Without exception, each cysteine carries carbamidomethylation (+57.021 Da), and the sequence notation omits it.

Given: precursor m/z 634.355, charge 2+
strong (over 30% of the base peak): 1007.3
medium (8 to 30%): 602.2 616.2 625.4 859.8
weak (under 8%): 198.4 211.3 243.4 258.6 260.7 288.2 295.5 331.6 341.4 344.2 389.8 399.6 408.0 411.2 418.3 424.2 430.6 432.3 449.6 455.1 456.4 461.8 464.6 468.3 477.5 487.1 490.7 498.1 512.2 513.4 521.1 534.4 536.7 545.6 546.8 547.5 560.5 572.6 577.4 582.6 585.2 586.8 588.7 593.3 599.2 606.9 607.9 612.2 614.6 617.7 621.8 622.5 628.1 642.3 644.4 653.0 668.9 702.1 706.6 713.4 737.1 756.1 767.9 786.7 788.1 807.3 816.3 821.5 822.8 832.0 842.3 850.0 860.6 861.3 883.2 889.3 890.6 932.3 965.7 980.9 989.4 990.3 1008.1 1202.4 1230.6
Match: LM[+15.9949]FTDILGTIK
Confidence: 99%
Mods: oxidation on M2
Calculated mass: 1266.6894 Da
Matched intensity: 34%
Backbone bonds with an ion: 3 of 10
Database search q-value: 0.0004
Protein: Glutamine synthetase (C8U37_111101, A0A2T5IJL2)
Protein positions: 23-33
Stretches of unproven order: L1-M2, T4-I6, L7-K11
Ion assignments:
| m/z | ion |
|---|---|
| 408.0 | b3+ |
| 625.4 | precursor-H2O++ |
| 737.1 | b6+ |
| 842.3 | y8-H2O+ |
| 989.4 | y9-H2O+ |
| 1007.3 | y9+ |

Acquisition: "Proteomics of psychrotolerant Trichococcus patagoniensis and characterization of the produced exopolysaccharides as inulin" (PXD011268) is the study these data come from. Sample species: Trichococcus patagoniensis. Experimental condition: strain: DSM 18806T; material: cells; treatment: growth at 30 °C; extract: French press lysate, in-gel tryptic digest; fraction: gel slice b. Peptides were produced with trypsin as the protease. Fragment spectra were generated by CID and measured on LTQ Orbitrap. MS2 resolution: low (0.5 m/z tolerance).